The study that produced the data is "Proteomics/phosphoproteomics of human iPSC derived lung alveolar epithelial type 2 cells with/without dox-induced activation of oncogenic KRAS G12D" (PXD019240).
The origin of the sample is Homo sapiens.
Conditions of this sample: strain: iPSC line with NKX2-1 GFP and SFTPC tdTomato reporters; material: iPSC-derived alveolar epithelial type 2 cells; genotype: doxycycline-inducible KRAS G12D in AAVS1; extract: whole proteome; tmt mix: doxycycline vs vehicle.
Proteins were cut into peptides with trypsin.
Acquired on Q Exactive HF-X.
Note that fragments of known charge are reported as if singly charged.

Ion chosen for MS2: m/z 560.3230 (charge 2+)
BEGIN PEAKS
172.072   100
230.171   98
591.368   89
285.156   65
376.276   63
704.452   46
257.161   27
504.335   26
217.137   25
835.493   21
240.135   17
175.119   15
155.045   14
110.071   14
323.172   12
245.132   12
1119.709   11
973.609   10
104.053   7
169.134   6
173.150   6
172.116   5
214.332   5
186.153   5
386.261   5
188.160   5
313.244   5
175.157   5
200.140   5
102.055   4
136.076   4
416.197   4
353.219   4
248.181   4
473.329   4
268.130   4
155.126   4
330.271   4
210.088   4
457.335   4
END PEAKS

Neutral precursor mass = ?
With 1.00728 as the proton mass, (m/z − 1.00728) × 2 = 1118.631 Da.

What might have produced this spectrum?
GNIMLSQK[+229.1629] (very high, 99%)

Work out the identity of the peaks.
172.072 b2, 230.171 whole tag, 591.368 y3, 285.156 b3, 376.276 y1, 704.452 y4, 257.161 a3, 504.335 y2, 217.137 IM-CO internal, 835.493 y5, 155.045 b2-NH3, 245.132 IM internal, 104.053 Imm-M, 416.197 b4, 268.130 b3-NH3

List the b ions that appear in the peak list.
b2, b3 and b4.

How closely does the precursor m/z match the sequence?
The mass error is -0.6 ppm, as the calculated m/z is 560.3233.

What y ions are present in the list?
y1, y2, y3, y4 and y5.

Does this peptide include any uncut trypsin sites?
No, none.